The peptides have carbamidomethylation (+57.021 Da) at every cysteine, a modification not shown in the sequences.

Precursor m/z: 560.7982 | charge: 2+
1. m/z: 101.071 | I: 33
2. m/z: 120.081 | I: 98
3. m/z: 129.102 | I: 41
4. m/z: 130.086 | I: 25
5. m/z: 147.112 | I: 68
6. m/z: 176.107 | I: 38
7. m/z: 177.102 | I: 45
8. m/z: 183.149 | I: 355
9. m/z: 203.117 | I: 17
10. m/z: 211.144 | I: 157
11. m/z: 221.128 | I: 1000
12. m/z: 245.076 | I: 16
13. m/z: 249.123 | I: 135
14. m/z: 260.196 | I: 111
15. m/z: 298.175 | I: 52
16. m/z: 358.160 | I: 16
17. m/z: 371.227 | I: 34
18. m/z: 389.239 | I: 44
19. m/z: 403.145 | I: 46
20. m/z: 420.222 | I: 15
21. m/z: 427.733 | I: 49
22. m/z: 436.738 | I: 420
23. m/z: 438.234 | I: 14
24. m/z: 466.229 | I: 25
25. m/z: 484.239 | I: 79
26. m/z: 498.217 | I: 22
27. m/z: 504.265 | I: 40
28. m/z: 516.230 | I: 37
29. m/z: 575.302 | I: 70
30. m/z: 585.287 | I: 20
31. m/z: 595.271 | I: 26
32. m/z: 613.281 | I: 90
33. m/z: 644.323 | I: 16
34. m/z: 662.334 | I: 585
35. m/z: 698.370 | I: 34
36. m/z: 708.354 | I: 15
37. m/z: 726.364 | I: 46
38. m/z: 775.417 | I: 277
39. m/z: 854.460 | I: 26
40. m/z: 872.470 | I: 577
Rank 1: TFPLSAN(+0.98)ELK (99%)
Modifications: deamidation on N7
Formula: C51H81N11O17
Monoisotopic mass: 1119.5812 Da
Precursor mass error: +0.6 ppm
Share of listed intensity explained: 92%
Cleavages seen: 8 of 9
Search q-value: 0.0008
From protein: Collagen alpha-6(VI) chain (COL6A6, A0A2B4SLF6)
Protein positions: 724-733
Organism: Stylophora pistillata
Residues the ladder does not order: T1-F2
Annotation: 120.081: F immonium; 129.102: y1-H2O; 130.086: y1-NH3; 147.112: y1; 183.149: internal-PL-CO; 211.144: internal-PL; 221.128: a2; 245.076: internal-N(+0.98)E; 249.123: b2; 260.196: y2; 298.175: internal-PLS; 358.160: internal-N(+0.98)EL; 371.227: y3-H2O; 389.239: y3; 403.145: internal-SAN(+0.98)E; 427.733: y8-H2O^2; 436.738: y8^2; 484.239: internal-PLSAN(+0.98); 504.265: y4; 575.302: y5; 613.281: internal-PLSAN(+0.98)E; 644.323: y6-H2O; 662.334: y6; 775.417: y7; 854.460: y8-H2O; 872.470: y8

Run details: Sample: Stylophora pistillata. Experimental condition: material: skeleton (cleaned skeletal powder); treatment: BS3 cross-linking; extract: EDTA-insoluble skeletal organic matrix. Proteins were proteolysed with trypsin. Run on Q Exactive HF.